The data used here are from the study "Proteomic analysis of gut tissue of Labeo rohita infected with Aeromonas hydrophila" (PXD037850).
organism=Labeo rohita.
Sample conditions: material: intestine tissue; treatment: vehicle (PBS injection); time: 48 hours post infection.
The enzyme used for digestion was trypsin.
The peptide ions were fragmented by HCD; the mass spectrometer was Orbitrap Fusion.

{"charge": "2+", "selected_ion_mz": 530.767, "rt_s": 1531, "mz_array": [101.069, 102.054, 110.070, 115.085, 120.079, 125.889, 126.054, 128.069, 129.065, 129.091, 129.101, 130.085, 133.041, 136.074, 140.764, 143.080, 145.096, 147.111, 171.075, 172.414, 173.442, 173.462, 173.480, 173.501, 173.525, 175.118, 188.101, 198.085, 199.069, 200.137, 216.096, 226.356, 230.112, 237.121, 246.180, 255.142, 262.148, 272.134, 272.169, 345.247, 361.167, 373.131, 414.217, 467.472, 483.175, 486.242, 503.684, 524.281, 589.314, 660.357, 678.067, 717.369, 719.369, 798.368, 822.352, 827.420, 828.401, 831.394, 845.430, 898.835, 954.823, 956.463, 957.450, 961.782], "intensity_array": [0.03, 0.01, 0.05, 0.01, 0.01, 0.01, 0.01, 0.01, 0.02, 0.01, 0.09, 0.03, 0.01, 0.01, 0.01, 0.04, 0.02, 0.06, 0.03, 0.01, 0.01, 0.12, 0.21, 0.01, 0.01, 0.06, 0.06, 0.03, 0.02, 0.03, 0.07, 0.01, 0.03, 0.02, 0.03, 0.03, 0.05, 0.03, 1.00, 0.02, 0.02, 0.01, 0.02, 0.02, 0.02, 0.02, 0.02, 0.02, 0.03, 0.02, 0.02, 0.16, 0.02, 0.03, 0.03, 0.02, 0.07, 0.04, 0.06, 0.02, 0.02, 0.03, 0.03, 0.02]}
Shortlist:
1. NTQGAEDVVK	99%
Modified residues: none | Bonds covered: 7 of 9 | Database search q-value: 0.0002 | Neutral mass: 1059.519 Da | Residues whose order the peaks leave open: N1-T2, E6-D7
Peak identities: imm. Q (101.069) | imm. E (102.054) | y1-H2O (129.101) | y1-NH3 (130.085) | y1 (147.111) | a2 (188.101) | b2-H2O (198.085) | b2-NH3 (199.069) | b2 (216.096) | y2 (246.180) | y3 (345.247) | internal GAED (373.131) | y8-H2O++ (414.217) | y5 (589.314) | y6 (660.357) | y7 (717.369) | y8-H2O (827.420) | y8-NH3 (828.401) | y8 (845.430)